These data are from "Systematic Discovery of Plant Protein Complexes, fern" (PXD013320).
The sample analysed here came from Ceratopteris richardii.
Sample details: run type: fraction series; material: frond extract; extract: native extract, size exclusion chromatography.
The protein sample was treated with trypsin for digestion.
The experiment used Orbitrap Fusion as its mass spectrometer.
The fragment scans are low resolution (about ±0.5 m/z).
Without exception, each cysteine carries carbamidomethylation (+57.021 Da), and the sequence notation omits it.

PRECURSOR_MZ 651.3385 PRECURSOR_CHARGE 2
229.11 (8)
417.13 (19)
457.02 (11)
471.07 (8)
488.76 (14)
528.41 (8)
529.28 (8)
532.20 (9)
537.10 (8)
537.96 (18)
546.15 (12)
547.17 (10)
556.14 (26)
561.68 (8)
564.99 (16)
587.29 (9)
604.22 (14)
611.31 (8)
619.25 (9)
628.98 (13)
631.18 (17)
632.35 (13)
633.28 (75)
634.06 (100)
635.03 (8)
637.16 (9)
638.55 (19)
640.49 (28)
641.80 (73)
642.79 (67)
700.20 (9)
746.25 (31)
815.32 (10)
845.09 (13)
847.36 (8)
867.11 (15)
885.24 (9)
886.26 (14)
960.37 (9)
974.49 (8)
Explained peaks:
417.13 → y4
546.15 → y5
746.25 → y7
974.49 → y9
537.10 → y10^2
229.11 → b2
457.02 → b4
556.14 → b5
885.24 → b8
637.16 → b6-H2O
Match: EVVEVVTEGGQR
Certainty: almost certain, 99%
Other candidates: none close
Modifications: none; Mass error: +0.1 ppm; Share of listed intensity explained: 18%; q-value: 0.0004; Protein: Gamma-glutamylcyclotransferase AIG2-like domain-containing protein (KP509_21G064000, A0A8T2SDS6); Residues: 126-137; Protein's organism: Ceratopteris richardii